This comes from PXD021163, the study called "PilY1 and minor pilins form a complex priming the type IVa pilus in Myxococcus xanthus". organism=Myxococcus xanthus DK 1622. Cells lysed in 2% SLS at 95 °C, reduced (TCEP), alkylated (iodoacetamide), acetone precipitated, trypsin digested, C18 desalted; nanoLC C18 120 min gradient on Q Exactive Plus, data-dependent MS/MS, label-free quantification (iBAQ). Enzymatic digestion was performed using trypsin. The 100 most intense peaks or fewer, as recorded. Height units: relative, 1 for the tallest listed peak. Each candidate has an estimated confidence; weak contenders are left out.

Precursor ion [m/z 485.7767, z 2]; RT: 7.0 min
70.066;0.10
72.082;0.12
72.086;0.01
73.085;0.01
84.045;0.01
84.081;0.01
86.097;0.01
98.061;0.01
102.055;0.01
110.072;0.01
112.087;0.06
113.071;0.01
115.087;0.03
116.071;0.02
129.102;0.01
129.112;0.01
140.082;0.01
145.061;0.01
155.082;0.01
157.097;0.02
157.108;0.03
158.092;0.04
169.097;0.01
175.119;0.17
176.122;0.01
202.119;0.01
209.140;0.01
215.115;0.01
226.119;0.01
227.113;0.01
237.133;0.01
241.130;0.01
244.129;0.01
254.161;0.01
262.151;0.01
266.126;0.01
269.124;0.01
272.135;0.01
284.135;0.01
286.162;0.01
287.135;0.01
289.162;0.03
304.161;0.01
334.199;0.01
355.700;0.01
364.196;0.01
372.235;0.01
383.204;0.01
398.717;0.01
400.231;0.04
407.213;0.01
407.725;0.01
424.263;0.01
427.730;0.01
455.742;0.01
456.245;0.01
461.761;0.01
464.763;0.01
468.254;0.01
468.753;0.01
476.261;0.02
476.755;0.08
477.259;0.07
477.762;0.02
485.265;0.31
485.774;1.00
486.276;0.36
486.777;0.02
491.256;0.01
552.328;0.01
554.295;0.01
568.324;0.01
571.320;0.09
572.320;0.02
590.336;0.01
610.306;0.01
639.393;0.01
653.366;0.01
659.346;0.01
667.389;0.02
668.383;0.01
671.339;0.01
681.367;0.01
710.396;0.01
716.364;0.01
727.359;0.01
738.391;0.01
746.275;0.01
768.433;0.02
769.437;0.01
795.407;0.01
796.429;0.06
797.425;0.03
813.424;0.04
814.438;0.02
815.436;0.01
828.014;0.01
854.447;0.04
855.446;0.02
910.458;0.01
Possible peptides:
1. VGSRPAVER, near certain
PTMs: none
Formula: C40H71N15O13
Calculated mass: 969.5356 Da
Error: +3.4 ppm
Backbone bonds with an ion: 6 of 8
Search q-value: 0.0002
Protein match: Glutathione S-transferase domain protein (MXAN_0864, Q1DDZ8)
Residues: 192-200
Protein's organism: Myxococcus xanthus
Precursor neutral mass: 969.539 Da
Order taken from the database: V1-G2, P5-A6
What each peak is: immonium P 70.07 | immonium V 72.08 | immonium V isotope 73.09 | immonium E-H2O 84.05 | immonium E 102.06 | immonium R-NH3 112.09 | a2 129.10 | immonium R 129.11 | int. GS 145.06 | b2 157.10 | y1-H2O 157.11 | y1-NH3 158.09 | int. PA 169.10 | y1 175.12 | y1 isotope 176.12 | b3-H2O 226.12 | b3 244.13 | y5^2+ 286.16 | y2-NH3 287.14 | y2 304.16 | b7^2+ 334.20 | y6-NH3^2+ 355.70 | a4 372.24 | b4-NH3 383.20 | b8^2+ 398.72 | b4 400.23 | y7^2+ 407.73 | y8-NH3^2+ 427.73 | parent^2+ 485.77 | parent^2+ isotope 486.28 | parent^2+ 2nd isotope 486.78 | y5-NH3 554.30 | b6 568.32 | y5 571.32 | y5 isotope 572.32 | a7 639.39 | b7 667.39 | y6-NH3 710.40 | a8 768.43 | a8 isotope 769.44 | b8 796.43 | y8-NH3 854.45 | y8-NH3 isotope 855.45
Apparently also in the isolation window: RPGLQEGGR/2 at m/z 485.27, with b2 254.16 | y3 289.16 | b4 424.26 | b5 552.33 | y6 659.35 | b6 681.37 | y7 716.36 | b7 738.39 | b8 795.41 | y8 813.42